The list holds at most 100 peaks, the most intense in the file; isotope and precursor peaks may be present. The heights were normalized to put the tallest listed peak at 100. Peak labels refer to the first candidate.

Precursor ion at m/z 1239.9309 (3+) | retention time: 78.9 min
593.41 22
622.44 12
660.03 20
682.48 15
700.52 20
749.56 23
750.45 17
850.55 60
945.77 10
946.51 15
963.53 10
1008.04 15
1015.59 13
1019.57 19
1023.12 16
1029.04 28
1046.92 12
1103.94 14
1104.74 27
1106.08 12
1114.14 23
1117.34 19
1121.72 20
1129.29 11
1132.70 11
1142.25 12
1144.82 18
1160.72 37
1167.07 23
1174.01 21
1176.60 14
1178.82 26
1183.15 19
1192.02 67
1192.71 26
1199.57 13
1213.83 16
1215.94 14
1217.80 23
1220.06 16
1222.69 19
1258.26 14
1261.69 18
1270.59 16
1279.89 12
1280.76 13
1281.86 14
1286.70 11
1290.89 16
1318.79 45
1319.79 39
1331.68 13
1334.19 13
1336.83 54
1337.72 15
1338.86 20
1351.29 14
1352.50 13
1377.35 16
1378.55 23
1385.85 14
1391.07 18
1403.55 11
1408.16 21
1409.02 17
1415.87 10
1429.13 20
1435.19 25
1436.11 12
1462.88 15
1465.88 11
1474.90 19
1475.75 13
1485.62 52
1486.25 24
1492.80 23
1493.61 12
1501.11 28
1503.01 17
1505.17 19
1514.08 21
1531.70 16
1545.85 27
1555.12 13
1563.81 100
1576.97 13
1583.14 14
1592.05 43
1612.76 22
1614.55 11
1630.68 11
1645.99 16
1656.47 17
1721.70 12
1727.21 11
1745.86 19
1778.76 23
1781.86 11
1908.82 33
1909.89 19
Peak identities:
593.41 y5
749.56 y7
850.55 y8
963.53 y9
1121.72 y11
1178.82 y12
1279.89 y13
1336.83 y14
1492.80 y16
1563.81 y17
700.52 b7
1015.59 b9
1403.55 b13
1531.70 b14
1745.86 b16
1908.82 b17
1142.25 b21++
1192.02 b22++
1220.06 b23++
1270.59 b24++
1485.62 b29++
1514.08 b30++
1592.05 b32++
1656.47 b33++
1160.72 y12-H2O
1474.90 y16-H2O
682.48 b7-H2O
1612.76 b15-H2O
1104.74 b20-H2O++ or y11-NH3
1261.69 y13-H2O or b24-H2O++
1318.79 b26-H2O++ or y14-H2O
1630.68 b15 or y31++
1337.72 y14 iso1
1475.75 y16-H2O iso1
1493.61 y16 iso1
1909.89 b17 iso1
Interpretation: TTTGPEIWEDTDGQVDYFVAGVGTGGTLTGVGEFLK [almost certain]
Modified residues: none
Chemical formula: C166H249N39O58
Calculated mass: 3716.7734 Da
Precursor error: -0.7 ppm
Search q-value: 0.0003
Observed mass: 3716.771 Da
Stretches of unproven order: T1-I7, W8-E9, D10-G13, V15-D16, F18-V19, G26-T27, F34-K36

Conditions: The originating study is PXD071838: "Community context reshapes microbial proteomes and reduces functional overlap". Cleaved with trypsin. The data were collected using CID fragmentation. Fragment masses are of low resolution, good to about 0.5 m/z.